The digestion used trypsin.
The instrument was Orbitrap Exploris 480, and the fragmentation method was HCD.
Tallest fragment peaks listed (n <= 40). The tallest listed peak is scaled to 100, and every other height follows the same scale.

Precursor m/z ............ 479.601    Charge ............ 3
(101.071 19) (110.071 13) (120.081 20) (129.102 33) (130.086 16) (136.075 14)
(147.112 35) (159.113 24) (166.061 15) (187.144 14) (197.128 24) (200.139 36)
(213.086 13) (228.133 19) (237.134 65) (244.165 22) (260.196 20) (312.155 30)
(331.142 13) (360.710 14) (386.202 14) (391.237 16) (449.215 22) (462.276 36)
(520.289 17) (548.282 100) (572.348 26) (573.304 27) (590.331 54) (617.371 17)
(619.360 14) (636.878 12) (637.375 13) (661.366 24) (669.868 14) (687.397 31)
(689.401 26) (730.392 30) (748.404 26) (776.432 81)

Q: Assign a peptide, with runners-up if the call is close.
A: VHPDVISVQAMLK
Posterior probability: 0.99

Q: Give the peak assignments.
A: 147.112 = y1; 260.196 = y2; 391.237 = y3; 462.276 = y4; 590.331 = y5; 689.401 = y6; 776.432 = y7; 237.134 = b2; 449.215 = b4; 548.282 = b5; 661.366 = b6; 748.404 = b7; 129.102 = y1-18; 130.086 = y1-17; 573.304 = y5-17; 730.392 = b7-18; 520.289 = a5; 200.139 = int VQ-28; 213.086 = int PD; 228.133 = int VQ; 312.155 = int PDV; 331.142 = int QAM; 386.202 = int SVQA; 101.071 = imm(Q); 110.071 = imm(H)